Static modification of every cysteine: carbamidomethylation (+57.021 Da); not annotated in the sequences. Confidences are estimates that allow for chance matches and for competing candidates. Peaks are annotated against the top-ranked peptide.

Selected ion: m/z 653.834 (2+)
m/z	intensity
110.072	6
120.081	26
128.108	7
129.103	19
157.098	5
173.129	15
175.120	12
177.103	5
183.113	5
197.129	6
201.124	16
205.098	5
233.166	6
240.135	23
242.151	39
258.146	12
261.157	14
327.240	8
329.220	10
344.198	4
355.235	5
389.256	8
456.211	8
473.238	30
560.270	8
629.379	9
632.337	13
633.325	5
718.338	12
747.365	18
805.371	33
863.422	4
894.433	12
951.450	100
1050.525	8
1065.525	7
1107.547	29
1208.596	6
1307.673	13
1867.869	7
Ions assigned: b3 242.151, y8 805.371, y4 473.238, Imm-F 120.081, y1-H2O 129.103, y2 261.157, y7 718.338, y4-NH3 456.211, y5 560.270, a4 327.240, y10 1065.525, b4 355.235
Proposed sequence: AGLLFSGTSPDNK [0.99]
Formula: C57H91N15O20 | Calculated monoisotopic mass: 1305.6565 Da | Backbone bonds with an ion: 7 of 12 | Stretches of unproven order: A1-L3, G7-T8, P10-D11, N12-K13

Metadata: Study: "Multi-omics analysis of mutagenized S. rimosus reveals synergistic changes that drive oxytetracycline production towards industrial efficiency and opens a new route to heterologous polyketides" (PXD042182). Sampled organism(s): Streptomyces rimosus subsp. rimosus. Sample conditions: material: cells. Digested with trypsin. Data acquired on Q Exactive HF. Fragments with a clear isotope pattern were recalculated as singly charged ions.